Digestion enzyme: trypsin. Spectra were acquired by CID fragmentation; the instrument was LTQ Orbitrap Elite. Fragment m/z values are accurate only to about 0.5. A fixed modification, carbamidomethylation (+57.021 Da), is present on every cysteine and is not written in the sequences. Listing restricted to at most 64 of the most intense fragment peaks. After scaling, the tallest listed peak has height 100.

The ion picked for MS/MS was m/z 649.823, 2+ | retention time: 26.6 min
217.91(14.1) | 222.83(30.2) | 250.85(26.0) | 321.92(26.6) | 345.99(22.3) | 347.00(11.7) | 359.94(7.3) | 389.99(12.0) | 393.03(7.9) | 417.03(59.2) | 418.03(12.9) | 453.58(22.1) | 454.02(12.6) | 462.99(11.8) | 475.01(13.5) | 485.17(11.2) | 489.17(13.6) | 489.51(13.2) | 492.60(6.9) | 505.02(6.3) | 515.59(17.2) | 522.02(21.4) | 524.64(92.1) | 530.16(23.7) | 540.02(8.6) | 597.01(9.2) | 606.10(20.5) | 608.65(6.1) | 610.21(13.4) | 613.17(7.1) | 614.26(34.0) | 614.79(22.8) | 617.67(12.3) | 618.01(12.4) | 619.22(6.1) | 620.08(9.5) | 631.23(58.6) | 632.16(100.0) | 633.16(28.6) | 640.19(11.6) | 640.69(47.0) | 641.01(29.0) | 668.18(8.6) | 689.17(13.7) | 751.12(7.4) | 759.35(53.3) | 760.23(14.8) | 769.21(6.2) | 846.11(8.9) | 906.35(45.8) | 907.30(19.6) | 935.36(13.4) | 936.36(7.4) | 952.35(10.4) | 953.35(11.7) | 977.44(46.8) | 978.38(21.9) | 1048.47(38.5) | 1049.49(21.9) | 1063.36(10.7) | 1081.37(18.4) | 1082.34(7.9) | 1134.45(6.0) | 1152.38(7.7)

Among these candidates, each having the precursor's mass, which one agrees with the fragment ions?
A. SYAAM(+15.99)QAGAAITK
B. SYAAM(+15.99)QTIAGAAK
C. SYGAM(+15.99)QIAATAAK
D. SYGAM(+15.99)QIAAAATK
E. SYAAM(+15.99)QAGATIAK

Candidate B.

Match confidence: 99%
Annotation:
ion	m/z
y2+	217.91
a2+	222.83
b2+	250.85
b3+	321.92
y4+	345.99
b4+	393.03
y5+	417.03
y5+ isotope	418.03
y9++	453.58
y10++	489.17
b5-H2O+	522.02
y11++	524.64
y6+	530.16
b5+	540.02
y12++	606.10
y7-H2O+	613.17
y7+	631.23
parent-H2O++	640.69
b6+	668.18
b7-H2O+	751.12
y8+	759.35
y8+ isotope	760.23
b7+	769.21
y9+	906.35
y9+ isotope	907.30
b9-H2O+	935.36
b9+	953.35
y10+	977.44
y10+ isotope	978.38
y11+	1048.47
y11+ isotope	1049.49
b11-H2O+	1063.36
b11+	1081.37
b11+ isotope	1082.34
b12-H2O+	1134.45
b12+	1152.38